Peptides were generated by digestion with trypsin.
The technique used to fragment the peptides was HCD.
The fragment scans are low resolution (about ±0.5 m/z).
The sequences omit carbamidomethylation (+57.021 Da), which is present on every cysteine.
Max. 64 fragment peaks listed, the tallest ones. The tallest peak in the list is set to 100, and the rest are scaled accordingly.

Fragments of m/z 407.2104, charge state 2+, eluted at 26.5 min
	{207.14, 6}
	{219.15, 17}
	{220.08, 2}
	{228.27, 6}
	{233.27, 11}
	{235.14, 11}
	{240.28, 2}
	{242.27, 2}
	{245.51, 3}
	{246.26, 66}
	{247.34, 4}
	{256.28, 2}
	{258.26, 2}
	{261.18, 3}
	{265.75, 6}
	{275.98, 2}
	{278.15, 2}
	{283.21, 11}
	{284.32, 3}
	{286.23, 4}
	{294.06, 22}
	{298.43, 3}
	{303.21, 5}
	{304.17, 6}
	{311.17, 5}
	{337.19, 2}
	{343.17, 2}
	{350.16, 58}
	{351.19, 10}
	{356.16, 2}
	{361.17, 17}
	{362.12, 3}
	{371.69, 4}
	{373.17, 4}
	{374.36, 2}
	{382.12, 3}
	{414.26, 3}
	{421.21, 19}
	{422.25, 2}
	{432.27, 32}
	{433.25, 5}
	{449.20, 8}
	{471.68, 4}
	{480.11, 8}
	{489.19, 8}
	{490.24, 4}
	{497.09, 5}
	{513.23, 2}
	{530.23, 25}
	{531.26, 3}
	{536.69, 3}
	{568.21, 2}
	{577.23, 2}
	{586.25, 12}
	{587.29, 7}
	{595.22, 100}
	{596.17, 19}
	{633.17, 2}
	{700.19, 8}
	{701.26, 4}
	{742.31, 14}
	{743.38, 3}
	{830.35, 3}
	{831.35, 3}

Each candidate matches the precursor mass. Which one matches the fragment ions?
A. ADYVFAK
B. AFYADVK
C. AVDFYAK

B = AFYADVK.

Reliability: confident, 99%
Peaks accounted for: 246.26 = y2, 361.17 = y3, 432.27 = y4, 595.22 = y5, 742.31 = y6, 219.15 = b2, 382.12 = b3, 568.21 = b5, 228.27 = y2-H2O, 343.17 = y3-H2O, 414.26 = y4-H2O, 577.23 = y5-H2O, 362.12 = y3+i, 433.25 = y4+i, 596.17 = y5+i, 743.38 = y6+i